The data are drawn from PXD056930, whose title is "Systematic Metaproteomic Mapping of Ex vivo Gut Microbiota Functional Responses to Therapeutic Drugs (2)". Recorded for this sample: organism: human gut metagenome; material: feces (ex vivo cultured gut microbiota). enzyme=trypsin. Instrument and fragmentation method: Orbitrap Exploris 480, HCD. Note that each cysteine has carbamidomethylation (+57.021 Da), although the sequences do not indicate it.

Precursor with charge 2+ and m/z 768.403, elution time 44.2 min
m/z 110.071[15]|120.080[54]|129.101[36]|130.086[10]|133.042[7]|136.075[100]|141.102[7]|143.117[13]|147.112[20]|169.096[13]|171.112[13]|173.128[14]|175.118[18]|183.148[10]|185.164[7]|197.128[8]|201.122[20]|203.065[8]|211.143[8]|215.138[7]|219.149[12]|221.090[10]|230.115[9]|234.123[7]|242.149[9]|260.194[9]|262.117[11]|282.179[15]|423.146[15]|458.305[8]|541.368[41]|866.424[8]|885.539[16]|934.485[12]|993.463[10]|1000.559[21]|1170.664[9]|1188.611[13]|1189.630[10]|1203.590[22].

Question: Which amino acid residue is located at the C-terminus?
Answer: Lysine, symbol K.

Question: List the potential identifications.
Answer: SDYGLDGSSIPALLK - confident

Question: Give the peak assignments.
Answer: 129.101 = y1-H2O | 130.086 = y1-NH3 | 136.075 = Y immonium | 147.112 = y1 | 203.065 = b2 | 260.194 = y2 | 282.179 = int IPA | 423.146 = b4 | 541.368 = y5 | 885.539 = y9 | 1000.559 = y10 | 1170.664 = y12

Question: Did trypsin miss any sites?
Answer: There are none.

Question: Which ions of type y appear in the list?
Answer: y1, y2, y5, y9, y10 and y12.

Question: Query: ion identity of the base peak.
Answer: Assignment for m/z 136.075: Y immonium, i.e. the immonium ion of tyrosine.